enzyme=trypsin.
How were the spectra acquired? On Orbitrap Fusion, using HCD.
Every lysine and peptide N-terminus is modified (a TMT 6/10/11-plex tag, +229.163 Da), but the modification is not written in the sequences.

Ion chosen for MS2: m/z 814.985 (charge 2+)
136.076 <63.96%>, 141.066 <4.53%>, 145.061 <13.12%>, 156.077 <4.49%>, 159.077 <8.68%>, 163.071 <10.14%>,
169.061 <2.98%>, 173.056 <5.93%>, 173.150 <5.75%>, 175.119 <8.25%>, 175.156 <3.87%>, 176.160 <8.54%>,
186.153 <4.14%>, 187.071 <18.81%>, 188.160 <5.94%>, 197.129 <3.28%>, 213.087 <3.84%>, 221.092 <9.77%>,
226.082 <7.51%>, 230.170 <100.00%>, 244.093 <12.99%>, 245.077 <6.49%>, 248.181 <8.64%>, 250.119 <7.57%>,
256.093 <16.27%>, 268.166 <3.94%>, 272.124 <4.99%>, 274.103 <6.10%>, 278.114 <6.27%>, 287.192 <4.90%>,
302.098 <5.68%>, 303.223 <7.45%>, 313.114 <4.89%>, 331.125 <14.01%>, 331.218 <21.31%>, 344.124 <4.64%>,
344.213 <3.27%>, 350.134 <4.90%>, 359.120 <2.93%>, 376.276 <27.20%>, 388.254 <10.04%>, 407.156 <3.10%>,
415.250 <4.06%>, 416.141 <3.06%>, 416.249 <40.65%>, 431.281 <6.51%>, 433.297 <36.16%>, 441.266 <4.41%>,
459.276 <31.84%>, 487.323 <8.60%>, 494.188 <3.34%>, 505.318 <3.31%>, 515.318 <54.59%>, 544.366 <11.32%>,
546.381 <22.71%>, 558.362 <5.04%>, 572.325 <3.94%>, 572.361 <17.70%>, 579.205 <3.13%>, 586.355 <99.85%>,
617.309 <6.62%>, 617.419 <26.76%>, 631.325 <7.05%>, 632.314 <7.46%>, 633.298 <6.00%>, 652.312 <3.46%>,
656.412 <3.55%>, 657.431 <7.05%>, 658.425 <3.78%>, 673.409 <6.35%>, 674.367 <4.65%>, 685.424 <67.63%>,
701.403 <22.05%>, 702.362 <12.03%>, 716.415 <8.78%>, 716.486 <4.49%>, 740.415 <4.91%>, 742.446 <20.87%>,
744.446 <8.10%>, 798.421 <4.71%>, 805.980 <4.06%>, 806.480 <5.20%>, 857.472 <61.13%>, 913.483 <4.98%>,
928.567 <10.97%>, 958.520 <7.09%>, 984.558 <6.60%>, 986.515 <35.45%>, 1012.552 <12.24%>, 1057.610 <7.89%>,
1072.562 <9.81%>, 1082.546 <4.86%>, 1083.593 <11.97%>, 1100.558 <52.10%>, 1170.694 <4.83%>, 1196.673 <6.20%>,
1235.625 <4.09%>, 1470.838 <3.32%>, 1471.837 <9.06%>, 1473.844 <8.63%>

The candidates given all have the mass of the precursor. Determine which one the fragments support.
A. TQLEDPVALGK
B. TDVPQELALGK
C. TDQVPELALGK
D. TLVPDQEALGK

Choice A (TQLEDPVALGK).

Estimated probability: 0.99
Identified fragments: whole tag (230.170), int(PVA) (268.166), a1 (303.223), b1 (331.218), y1 (376.276), a2 (431.281), y2 (433.297), b2-H2O (441.266), b2 (459.276), a3 (544.366), y3 (546.381), b3 (572.361), y4 (617.419), a4 (673.409), b4 (701.403), y5 (716.486), b5-H2O (798.421), precursor-H2O 2+ (805.980), precursor-H2O 2+ M+1 (806.480), b6 (913.483), y7 (928.567), a7 (984.558), b7 (1012.552), y8 (1057.610), b8 (1083.593), y9 (1170.694), b9 (1196.673)